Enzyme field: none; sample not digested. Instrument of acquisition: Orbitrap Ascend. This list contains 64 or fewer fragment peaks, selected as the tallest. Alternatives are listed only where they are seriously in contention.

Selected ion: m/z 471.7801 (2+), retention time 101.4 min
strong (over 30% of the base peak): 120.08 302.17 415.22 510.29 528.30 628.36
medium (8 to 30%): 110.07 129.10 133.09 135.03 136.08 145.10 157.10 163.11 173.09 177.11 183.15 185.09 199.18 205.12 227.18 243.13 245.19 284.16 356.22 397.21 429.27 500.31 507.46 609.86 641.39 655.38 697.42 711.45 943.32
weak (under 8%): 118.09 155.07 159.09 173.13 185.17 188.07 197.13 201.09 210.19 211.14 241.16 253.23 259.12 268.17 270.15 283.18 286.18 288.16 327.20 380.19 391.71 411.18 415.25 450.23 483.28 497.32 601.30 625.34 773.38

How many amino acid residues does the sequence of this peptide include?
9 residues in total.

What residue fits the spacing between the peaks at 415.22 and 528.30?
Delta = 113.08; match: leucine or isoleucine (L/I) (residue mass 113.08).

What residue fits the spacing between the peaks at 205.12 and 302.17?
Gap 97.05: proline (P), residue mass 97.05.

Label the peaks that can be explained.
y1 at 118.09; a2 at 145.10; b2 at 173.09; y2 at 205.12; b3-H2O at 268.17; y3-H2O at 284.16; b3 at 286.18; y3 at 302.17; internal-IEL at 356.22; b4-H2O at 397.21; b4 at 415.22; y4 at 415.25; a5 at 500.31; b5-H2O at 510.29; b5 at 528.30; b6 at 641.39

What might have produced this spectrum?
1) TAIELIPSV, very high